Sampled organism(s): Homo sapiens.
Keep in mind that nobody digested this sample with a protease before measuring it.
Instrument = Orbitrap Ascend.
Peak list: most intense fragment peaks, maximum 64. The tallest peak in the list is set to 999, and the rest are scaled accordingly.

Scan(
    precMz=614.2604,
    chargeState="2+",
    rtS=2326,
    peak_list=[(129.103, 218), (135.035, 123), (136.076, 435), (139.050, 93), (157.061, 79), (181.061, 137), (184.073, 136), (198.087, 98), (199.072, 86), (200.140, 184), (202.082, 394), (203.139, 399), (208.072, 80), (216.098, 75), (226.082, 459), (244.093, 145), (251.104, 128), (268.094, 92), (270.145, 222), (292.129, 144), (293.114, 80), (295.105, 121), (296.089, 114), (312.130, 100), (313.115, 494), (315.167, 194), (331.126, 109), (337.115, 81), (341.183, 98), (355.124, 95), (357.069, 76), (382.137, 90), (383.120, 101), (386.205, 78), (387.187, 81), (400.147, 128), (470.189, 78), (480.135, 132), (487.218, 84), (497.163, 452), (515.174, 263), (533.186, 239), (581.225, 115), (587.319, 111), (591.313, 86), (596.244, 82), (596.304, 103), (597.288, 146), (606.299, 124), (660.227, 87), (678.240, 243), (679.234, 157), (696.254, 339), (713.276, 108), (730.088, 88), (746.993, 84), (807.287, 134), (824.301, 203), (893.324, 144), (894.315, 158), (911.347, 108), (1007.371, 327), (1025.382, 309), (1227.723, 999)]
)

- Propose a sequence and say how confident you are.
  ENSSDYQSNLA, 0.99

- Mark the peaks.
  136.076 immonium Y
184.073 internal NS-H2O
202.082 internal NS
203.139 y2+
216.098 a2+
226.082 b2-H2O+
244.093 b2+
292.129 internal YQ
313.115 b3-H2O+
315.167 internal SNL
331.126 b3+
386.205 y4-H2O+
387.187 y4-NH3+
400.147 b4-H2O+
515.174 b5-H2O+
533.186 b5+
678.240 b6-H2O+
696.254 b6+
807.287 b7-NH3+
824.301 b7+
893.324 b8-H2O+
894.315 b8-NH3+
911.347 b8+
1007.371 b9-H2O+
1025.382 b9+

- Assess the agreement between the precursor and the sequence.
  Calc. m/z 614.2598, error +0.9 ppm.

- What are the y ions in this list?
  y2.

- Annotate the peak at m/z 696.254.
  What appears at m/z 696.254 is b6+, namely the first 6 residues (ENSSDY), charge 1+.